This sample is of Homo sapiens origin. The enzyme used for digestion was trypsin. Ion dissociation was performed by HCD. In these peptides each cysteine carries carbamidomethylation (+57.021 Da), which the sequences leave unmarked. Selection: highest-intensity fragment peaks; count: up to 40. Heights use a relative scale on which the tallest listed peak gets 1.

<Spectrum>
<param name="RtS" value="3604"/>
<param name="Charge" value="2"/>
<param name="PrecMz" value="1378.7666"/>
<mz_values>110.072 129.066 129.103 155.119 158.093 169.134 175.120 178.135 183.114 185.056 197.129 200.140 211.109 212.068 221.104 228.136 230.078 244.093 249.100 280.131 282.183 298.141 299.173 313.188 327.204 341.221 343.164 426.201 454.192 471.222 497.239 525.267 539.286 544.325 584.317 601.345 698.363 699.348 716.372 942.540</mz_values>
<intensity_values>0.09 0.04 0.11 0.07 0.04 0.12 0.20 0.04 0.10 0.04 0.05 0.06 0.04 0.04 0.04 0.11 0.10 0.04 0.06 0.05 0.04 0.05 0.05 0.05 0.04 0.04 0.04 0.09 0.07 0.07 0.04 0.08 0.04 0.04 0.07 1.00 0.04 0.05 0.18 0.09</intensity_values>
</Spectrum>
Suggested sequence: GADNLVAINLIVQHIQDILN(+0.98)GGPSKR, fairly high, 90%
Modifications: deamidation on N20; Formula: C120H202N36O38; Precursor error: +7.5 ppm; Explained intensity: 70%; Cleavages seen: 8 of 25; Protein match: Uridine-cytidine kinase 2 (UCK2, Q9BZX2); Protein positions: 211-236; Taxon: Homo sapiens; Measured neutral mass: 2755.519 Da; Order not fixed by the main ion series: G1-A2, N4-L5, V6-D17, G22-K25
Annotated peaks: 110.072 [imm H]; 129.066 [b(2)]; 158.093 [y(1)-NH3]; 175.120 [y(1)]; 200.140 [int. NL-CO]; 228.136 [int. NL]; 230.078 [int. DN]; 244.093 [b(3)]; 299.173 [int. AIN]; 313.188 [int. PSK]; 327.204 [int. NLV]; 341.221 [int. INL]; 343.164 [int. DNL]; 454.192 [b(5)-NH3]; 471.222 [b(5)]; 544.325 [y(5)]; 584.317 [y(6)-NH3]; 601.345 [y(6)]; 698.363 [y(7)-H2O]; 699.348 [y(7)-NH3]; 716.372 [y(7)]; 942.540 [y(9)]